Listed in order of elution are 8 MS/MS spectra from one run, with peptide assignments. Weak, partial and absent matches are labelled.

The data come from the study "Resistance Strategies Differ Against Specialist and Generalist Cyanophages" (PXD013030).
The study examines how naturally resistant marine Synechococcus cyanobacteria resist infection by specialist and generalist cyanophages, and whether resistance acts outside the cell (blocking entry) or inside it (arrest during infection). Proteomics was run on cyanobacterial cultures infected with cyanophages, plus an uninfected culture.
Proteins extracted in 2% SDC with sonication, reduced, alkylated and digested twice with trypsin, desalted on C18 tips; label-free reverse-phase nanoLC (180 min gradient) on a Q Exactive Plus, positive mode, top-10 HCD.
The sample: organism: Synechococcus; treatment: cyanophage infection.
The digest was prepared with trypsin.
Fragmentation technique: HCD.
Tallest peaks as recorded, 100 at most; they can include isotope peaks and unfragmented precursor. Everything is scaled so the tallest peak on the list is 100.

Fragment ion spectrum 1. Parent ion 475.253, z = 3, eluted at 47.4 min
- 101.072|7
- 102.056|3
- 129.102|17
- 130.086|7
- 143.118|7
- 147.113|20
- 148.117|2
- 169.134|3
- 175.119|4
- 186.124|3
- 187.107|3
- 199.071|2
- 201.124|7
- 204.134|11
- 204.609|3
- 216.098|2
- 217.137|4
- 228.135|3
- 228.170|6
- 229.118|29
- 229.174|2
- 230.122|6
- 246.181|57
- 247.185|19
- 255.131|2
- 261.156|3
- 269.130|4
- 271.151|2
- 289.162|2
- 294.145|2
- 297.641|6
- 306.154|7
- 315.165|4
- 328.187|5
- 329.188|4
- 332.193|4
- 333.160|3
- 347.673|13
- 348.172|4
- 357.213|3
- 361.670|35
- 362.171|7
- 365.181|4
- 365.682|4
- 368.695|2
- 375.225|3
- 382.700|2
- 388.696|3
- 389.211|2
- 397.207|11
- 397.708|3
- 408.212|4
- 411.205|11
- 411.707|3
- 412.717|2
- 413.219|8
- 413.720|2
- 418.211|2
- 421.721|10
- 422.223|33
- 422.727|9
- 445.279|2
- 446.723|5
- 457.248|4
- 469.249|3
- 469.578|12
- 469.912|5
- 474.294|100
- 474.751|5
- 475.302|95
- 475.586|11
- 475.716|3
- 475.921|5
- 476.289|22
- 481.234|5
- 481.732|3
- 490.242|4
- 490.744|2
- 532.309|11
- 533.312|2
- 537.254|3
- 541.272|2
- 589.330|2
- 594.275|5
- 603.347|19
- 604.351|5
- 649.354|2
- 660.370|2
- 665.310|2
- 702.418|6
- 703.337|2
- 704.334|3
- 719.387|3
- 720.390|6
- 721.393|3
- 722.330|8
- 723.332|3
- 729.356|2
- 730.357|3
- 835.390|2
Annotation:
101.072 imm(Q)
102.056 imm(E)
129.102 y1-H2O
130.086 y1-NH3
147.113 y1
148.117 y1 M+1
186.124 y2-H2O
187.107 y2-NH3
204.134 y2
204.609 b3^2
269.130 b4^2
297.641 b5^2
315.165 y3-NH3
332.193 y3
361.670 b6^2
362.171 b6^2 M+1
408.212 b3
411.205 b7^2
411.707 b7^2 M+1
445.279 y4
446.723 b8^2
469.249 parent-H2O^3
469.578 parent-NH3^3
469.912 parent-NH3^3 M+1
481.234 b9-H2O^2
481.732 b9-H2O^2 M+1
490.242 b9^2
490.744 b9^2 M+1
532.309 y5
533.312 y5 M+1
537.254 b4
594.275 b5
603.347 y6
604.351 y6 M+1
702.418 y7
722.330 b6
723.332 b6 M+1
Suggested sequence: GRH[+57.0215]EGQVASLQGK (35%); [+57.0215]-GRHEGQVASLQGK (35%)
The site of the modification is ambiguous.

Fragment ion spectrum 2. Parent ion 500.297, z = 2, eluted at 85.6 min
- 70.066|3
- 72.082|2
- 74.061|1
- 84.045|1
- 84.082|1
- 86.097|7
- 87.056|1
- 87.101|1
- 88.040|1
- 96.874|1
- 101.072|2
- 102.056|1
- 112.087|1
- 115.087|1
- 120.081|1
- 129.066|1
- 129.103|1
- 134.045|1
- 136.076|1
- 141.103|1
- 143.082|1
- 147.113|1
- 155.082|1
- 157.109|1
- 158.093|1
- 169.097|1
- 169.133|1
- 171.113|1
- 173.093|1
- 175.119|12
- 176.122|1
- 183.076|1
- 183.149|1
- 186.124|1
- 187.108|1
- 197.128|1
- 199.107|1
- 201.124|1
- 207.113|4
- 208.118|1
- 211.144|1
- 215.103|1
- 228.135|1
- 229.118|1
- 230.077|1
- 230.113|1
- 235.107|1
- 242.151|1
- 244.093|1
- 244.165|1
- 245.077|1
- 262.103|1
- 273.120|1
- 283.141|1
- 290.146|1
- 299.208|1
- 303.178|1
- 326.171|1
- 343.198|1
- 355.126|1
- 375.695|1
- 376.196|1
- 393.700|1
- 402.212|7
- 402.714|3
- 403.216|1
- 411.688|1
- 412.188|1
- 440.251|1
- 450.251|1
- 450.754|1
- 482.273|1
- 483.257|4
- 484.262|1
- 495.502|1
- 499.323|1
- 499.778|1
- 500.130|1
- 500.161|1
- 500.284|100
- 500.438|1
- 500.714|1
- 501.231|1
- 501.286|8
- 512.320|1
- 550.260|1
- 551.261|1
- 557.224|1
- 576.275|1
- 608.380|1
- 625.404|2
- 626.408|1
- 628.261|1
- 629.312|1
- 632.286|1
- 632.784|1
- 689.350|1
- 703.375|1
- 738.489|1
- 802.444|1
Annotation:
72.082 imm(V)
84.045 imm(Q-NH3)
84.082 imm(K-NH3)
86.097 imm(L/I)
87.056 imm(N)
87.101 imm(L/I) M+1
88.040 imm(D)
101.072 imm(Q)
134.045 y1
171.113 b1
244.093 y2-H2O
245.077 y2-NH3
262.103 y2
512.320 b4
608.380 b5-NH3
625.404 b5
626.408 b5 M+1
738.489 b6
Suggested sequence: [+57.0215]-INKVIIQD (40%); INK[+57.0215]VIIQD (15%)
The site of the modification is ambiguous.

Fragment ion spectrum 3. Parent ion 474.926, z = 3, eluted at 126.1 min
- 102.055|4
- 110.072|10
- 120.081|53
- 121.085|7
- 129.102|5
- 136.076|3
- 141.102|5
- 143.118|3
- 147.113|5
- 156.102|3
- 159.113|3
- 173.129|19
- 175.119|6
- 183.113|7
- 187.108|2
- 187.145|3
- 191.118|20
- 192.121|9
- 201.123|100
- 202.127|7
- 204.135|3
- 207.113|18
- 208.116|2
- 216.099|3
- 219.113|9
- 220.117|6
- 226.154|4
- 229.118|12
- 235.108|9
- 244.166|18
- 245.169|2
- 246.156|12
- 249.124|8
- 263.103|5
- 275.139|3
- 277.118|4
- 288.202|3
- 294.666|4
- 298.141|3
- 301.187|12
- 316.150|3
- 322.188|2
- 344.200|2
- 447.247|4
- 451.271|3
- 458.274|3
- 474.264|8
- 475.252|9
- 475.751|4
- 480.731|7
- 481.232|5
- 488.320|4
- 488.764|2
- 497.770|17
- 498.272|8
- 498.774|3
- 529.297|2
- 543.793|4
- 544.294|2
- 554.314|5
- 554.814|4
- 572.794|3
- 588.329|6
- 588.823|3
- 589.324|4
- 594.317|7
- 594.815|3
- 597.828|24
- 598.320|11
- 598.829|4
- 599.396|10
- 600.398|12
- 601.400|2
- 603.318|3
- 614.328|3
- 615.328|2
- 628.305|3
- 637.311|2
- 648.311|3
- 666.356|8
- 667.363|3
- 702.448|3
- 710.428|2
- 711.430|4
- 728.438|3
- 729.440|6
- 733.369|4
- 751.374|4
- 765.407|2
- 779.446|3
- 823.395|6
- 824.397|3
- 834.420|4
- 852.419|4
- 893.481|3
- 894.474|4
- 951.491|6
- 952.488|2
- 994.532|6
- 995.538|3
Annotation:
110.072 imm(H)
129.102 y1-H2O
147.113 y1
201.123 a2
202.127 a2 M+1
226.154 y2-H2O
229.118 b2
244.166 y2
245.169 y2 M+1
298.141 b3-H2O
316.150 b3
447.247 y7^2
488.764 y8-H2O^2
497.770 y8^2
498.272 y8^2 M+1
498.774 y8^2 M+2
529.297 y4
554.314 y9^2
554.814 y9^2 M+1
588.823 y10-H2O^2
589.324 y10-H2O^2 M+1
597.828 y10^2
666.356 y5
667.363 y5 M+1
779.446 y6
893.481 y7
894.474 b8
994.532 y8
995.538 y8 M+1
Suggested sequence: DLSLTNIHE[+57.0215]VPK (55%); DLSLTNIH[+57.0215]EVPK (20%)
The site of the modification is ambiguous.

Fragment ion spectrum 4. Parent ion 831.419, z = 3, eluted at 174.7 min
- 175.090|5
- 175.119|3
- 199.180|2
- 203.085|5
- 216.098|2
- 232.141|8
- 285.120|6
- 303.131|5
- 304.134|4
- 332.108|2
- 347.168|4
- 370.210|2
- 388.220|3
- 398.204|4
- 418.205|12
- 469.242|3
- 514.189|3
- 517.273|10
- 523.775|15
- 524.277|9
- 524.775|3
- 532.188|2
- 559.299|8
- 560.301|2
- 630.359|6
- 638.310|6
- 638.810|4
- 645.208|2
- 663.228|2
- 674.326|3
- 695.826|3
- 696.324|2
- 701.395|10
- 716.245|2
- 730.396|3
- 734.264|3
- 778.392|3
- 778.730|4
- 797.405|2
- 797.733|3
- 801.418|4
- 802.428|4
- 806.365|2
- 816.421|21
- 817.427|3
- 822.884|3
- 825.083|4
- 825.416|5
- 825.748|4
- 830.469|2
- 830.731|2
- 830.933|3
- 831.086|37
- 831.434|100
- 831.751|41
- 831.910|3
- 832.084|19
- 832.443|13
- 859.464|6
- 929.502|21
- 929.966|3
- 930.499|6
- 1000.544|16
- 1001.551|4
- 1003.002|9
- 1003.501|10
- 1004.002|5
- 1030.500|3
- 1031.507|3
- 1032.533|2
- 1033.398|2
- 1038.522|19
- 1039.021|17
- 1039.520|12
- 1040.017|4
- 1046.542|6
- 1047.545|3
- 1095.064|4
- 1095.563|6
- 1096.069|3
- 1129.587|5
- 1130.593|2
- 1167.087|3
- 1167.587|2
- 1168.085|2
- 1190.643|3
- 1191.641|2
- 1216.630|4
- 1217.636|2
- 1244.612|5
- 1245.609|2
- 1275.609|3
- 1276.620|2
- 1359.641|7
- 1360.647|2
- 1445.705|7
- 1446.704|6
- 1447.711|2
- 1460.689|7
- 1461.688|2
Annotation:
175.119 y1
216.098 b3
285.120 b4-H2O
303.131 b4
398.204 b5-H2O
469.242 b6-H2O
523.775 y8^2
524.277 y8^2 M+1
524.775 y8^2 M+2
559.299 y4
560.301 y4 M+1
638.310 y11^2
638.810 y11^2 M+1
674.326 y5
695.826 y12^2
696.324 y12^2 M+1
778.392 y21^3
778.730 y21^3 M+1
797.405 y22^3
797.733 y22^3 M+1
825.083 parent-H2O^3
825.416 parent-H2O^3 M+1
825.748 parent-H2O^3 M+2
831.086 parent^3
1003.002 y17^2
1003.501 y17^2 M+1
1004.002 y17^2 M+2
1038.522 y18^2
1039.021 y18^2 M+1
1039.520 y18^2 M+2
1040.017 y18^2 M+3
1046.542 y8
1047.545 y8 M+1
1095.064 y19^2
1095.563 y19^2 M+1
1096.069 y19^2 M+2
1129.587 y20-H2O^2
1167.087 y21^2
1167.587 y21^2 M+1
1168.085 y21^2 M+2
1216.630 b12
1217.636 b12 M+1
1275.609 y11
1276.620 y11 M+1
1445.705 b15
1446.704 b15 M+1
1447.711 b15 M+2
Suggested sequence: TGGSIAFTRPLN[+0.9840]GGDPFKDTPWR via the M+1 peak (90%)
Modified residues: deamidation on N12; Formula: C112H167N31O34; Backbone bonds with an ion: 12 of 22

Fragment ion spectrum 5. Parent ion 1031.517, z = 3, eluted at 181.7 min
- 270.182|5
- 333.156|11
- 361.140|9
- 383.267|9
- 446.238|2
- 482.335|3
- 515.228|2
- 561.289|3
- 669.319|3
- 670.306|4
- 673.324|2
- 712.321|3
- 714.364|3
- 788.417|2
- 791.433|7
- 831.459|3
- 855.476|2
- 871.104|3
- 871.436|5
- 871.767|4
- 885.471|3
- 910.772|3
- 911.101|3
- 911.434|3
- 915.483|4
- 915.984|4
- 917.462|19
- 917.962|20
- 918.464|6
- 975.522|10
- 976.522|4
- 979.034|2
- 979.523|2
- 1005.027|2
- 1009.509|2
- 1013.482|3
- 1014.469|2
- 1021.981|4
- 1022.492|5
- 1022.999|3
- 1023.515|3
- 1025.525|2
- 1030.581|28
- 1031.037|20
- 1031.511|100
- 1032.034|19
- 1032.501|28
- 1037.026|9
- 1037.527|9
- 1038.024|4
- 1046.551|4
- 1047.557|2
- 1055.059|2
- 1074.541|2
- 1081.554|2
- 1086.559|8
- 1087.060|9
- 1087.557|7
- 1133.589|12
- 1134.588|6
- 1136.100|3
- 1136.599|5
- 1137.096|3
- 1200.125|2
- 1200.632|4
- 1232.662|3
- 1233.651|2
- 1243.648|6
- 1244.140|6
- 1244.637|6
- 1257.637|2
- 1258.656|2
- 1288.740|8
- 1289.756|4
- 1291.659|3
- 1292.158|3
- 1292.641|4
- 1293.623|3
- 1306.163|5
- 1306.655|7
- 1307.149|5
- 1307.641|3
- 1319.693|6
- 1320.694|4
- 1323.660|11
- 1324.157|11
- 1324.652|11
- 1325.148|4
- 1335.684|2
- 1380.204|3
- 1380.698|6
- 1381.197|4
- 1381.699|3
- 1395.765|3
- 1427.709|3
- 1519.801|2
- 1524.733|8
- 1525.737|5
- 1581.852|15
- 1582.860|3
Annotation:
270.182 internal VLG
333.156 b3
446.238 b4
915.483 y17^2
915.984 y17^2 M+1
1005.027 y20-CH4SO^2
1025.525 parent-NH3^3
1037.026 y20^2
1037.527 y20^2 M+1
1038.024 y20^2 M+2
1086.559 y21^2
1087.060 y21^2 M+1
1087.557 y21^2 M+2
1136.100 y22^2
1136.599 y22^2 M+1
1137.096 y22^2 M+2
1200.125 y23^2
1200.632 y10-H2O
1243.648 y24^2
1244.140 y24^2 M+1
1244.637 y24^2 M+2
1291.659 y25-CH4SO^2
1292.158 y25-CH4SO^2 M+1
1323.660 y25^2
1324.157 y25^2 M+1
1324.652 y25^2 M+2
1325.148 y25^2 M+3
1380.204 y26^2
1380.698 y26^2 M+1
1381.197 y26^2 M+2
1381.699 y26^2 M+3
Suggested sequence: NAFIC[+57.0215]SQVVGADGAVLGVDRNPDM[+15.9949]LTLSR via the M+1 peak (90%)
Modified residues: carbamidomethylation on C5 and oxidation on M24; Formula: C130H215N39O44S2; Backbone bonds with an ion: 8 of 28

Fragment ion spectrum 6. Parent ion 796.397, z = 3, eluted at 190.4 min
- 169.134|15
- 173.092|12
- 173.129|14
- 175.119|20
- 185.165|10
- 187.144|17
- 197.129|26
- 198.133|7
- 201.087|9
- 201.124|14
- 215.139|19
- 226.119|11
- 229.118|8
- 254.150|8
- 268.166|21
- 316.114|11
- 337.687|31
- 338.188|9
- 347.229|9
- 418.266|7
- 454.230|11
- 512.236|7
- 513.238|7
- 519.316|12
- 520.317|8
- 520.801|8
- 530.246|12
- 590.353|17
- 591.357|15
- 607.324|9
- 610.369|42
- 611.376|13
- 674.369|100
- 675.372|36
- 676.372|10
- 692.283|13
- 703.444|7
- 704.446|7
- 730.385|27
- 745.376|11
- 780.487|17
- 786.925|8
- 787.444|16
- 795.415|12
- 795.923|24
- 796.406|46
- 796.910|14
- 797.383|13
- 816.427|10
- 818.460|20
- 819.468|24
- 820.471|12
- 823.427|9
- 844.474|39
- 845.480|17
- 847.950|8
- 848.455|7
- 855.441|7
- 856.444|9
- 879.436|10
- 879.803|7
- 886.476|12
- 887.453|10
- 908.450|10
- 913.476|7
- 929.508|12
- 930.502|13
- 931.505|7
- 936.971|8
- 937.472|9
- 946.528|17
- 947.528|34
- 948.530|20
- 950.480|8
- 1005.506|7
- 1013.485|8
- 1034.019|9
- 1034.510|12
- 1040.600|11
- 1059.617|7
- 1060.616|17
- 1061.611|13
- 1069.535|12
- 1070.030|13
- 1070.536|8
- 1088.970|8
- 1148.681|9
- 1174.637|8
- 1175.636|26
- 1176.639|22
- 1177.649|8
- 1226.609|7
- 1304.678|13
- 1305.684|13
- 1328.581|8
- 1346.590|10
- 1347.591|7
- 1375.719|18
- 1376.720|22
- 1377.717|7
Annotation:
175.119 y1
254.150 internal GPV
268.166 internal GIP
337.687 y6^2
338.188 y6^2 M+1
454.230 internal PQLD
520.801 y10^2
610.369 y6-CH4SO
611.376 y6-CH4SO M+1
674.369 y6
675.372 y6 M+1
676.372 y6 M+2
692.283 b7
787.444 y7
844.474 y8
845.480 y8 M+1
847.950 y17^2
848.455 y17^2 M+1
1040.600 y10
1328.581 b14-H2O
1346.590 b14
1347.591 b14 M+1
Suggested sequence: LGDDGSFPQLDGSGPVGIPM[+15.9949]AALR via the M+1 peak (85%)
Modified residues: oxidation on M20; Formula: C103H164N28O35S; Backbone bonds with an ion: 6 of 23

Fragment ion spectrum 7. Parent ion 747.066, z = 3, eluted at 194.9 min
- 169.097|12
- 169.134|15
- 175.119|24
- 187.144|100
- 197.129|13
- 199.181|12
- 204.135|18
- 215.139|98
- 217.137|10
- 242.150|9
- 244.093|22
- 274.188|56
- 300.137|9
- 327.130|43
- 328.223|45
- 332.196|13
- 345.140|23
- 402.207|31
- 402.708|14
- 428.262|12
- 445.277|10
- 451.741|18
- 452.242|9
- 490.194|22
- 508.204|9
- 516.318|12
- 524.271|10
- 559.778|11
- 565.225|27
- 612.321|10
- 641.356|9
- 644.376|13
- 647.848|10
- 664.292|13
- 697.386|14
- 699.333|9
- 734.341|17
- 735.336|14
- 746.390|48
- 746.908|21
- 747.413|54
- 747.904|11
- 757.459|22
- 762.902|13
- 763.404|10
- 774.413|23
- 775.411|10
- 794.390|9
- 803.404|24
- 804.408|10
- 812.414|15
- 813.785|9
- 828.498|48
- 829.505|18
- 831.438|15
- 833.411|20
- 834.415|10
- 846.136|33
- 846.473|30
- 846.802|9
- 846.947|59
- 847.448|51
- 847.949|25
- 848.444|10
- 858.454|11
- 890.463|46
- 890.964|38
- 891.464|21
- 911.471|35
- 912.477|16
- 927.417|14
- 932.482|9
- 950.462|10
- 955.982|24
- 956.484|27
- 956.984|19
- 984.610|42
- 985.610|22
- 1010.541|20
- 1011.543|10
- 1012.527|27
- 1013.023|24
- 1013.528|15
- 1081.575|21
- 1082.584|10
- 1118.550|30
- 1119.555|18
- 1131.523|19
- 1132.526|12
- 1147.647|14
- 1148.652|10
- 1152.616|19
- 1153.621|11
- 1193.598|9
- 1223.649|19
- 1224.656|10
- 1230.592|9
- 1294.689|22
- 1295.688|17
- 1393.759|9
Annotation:
169.097 internal PA
175.119 y1
187.144 a2
197.129 b2-H2O
215.139 b2
242.150 internal VAA
274.188 y2
300.137 internal PAM
328.223 b3
647.848 y13^2
697.386 y14^2
762.902 y15^2
763.404 y15^2 M+1
774.413 y7
775.411 y7 M+1
846.947 y17^2
847.448 y17^2 M+1
847.949 y17^2 M+2
848.444 y17^2 M+3
890.463 y18^2
890.964 y18^2 M+1
891.464 y18^2 M+2
911.471 y8
912.477 y8 M+1
955.982 y19^2
956.484 y19^2 M+1
956.984 y19^2 M+2
1010.541 y9
1011.543 y9 M+1
1012.527 y20^2
1013.023 y20^2 M+1
1013.528 y20^2 M+2
1081.575 y10
1082.584 y10 M+1
1152.616 y11
1153.621 y11 M+1
1223.649 y12
1224.656 y12 M+1
1294.689 y13
1295.688 y13 M+1
1393.759 y14
Suggested sequence: TLLMSPAMVAAAAVHGQVTDVR via the M+1 peak (99%)
Modified residues: none; Formula: C96H164N28O29S2; Backbone bonds with an ion: 15 of 21

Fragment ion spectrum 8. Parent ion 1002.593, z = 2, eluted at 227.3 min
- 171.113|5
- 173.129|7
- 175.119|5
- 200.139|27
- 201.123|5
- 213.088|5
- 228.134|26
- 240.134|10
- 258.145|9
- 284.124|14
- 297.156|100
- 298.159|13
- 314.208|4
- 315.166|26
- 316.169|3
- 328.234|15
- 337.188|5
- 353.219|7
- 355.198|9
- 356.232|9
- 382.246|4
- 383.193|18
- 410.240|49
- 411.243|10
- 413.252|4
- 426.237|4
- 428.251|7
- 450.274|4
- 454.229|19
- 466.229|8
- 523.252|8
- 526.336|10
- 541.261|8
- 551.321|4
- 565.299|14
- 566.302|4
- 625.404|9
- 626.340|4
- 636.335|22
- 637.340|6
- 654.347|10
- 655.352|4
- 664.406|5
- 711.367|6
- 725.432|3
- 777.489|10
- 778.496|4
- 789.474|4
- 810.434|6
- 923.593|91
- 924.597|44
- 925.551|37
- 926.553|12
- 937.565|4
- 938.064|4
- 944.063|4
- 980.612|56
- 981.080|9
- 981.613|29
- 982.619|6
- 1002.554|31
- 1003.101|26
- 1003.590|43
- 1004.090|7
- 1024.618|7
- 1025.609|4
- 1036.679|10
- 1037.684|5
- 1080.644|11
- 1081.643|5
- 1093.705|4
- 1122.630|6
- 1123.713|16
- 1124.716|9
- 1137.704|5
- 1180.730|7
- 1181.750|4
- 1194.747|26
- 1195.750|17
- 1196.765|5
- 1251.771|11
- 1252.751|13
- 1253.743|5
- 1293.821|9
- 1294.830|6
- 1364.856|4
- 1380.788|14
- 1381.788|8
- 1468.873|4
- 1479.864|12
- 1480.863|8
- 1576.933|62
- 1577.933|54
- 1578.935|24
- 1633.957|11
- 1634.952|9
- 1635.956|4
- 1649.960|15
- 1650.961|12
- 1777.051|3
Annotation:
171.113 internal AV
173.129 internal SI-CO
200.139 a2
201.123 internal SI
213.088 internal PD
228.134 b2
240.134 internal PAA
258.145 internal VAS
284.124 internal PDA
297.156 b3-H2O
298.159 b3-H2O M+1
315.166 b3
316.169 b3 M+1
337.188 internal PPAA
353.219 internal PAAL
383.193 internal PDAV
410.240 b4-H2O
411.243 b4-H2O M+1
428.251 b4
450.274 internal PPAAL
454.229 internal PDAVA
541.261 internal PDAVAS
551.321 internal PPAALT
711.367 b7
810.434 b8
923.593 y9
924.597 y9 M+1
1036.679 y10
1037.684 y10 M+1
1123.713 y11
1124.716 y11 M+1
1194.747 y12
1195.750 y12 M+1
1293.821 y13
1294.830 y13 M+1
1364.856 y14
1576.933 y16
1577.933 y16 M+1
1578.935 y16 M+2
1777.051 y18
Suggested sequence: [+57.0215]-AVSIPDAVASLPPAALTLLK (75%)